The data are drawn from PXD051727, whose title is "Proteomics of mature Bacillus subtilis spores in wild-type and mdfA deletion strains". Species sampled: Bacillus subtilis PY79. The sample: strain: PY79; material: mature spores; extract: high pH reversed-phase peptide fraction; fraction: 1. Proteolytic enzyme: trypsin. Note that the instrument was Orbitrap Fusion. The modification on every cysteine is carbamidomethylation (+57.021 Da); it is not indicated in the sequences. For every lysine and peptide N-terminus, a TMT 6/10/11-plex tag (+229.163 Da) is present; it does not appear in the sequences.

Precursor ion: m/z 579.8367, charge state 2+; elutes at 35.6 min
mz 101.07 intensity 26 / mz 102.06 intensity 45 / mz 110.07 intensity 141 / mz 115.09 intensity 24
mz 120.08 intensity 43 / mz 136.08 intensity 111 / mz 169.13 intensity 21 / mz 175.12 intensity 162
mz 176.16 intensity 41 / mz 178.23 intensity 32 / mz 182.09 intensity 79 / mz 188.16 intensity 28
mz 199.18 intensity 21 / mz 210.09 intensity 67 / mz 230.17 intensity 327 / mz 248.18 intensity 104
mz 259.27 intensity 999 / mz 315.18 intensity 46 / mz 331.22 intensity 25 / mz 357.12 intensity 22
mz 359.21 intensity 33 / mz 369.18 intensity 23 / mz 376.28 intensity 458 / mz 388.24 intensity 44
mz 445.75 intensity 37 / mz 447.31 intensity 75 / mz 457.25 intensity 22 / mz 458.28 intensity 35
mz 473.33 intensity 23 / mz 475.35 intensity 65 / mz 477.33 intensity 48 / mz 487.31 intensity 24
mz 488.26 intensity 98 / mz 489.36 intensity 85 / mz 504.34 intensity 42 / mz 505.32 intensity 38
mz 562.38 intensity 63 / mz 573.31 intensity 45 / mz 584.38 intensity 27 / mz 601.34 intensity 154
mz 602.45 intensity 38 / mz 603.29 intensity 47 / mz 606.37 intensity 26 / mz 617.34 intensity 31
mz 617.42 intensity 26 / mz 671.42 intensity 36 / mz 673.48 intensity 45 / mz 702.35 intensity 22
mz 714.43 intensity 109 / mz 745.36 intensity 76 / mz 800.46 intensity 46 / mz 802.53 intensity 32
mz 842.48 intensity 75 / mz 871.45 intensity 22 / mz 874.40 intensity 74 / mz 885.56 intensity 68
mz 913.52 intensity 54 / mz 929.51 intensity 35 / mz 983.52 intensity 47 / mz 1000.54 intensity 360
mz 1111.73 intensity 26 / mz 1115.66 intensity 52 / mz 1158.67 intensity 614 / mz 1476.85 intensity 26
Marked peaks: prec+ = 1158.67, whole tag = 230.17, y1+ = 175.12, b3+ = 601.34, b4+ = 714.43, b2+ = 488.26, b5+ = 842.48, b6+ = 913.52, y7+ = 800.46, E immonium = 102.06, y6+ = 671.42, b1+ = 359.21, Q immonium = 101.07, a1+ = 331.22
Putative peptide: EEIIQAAR
Probability correct: 90%
Chemical formula: C47[13C]4H88N13[15N]O16
Error: -1.6 ppm
Share of listed intensity explained: 31%
Bond coverage: 7 of 7
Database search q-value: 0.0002
Source protein: ATP synthase subunit b (atpF, P37814)
Residues: 98-105
Taxon: Bacillus subtilis
Precursor neutral mass: 1157.659 Da
Residues the ladder does not order: none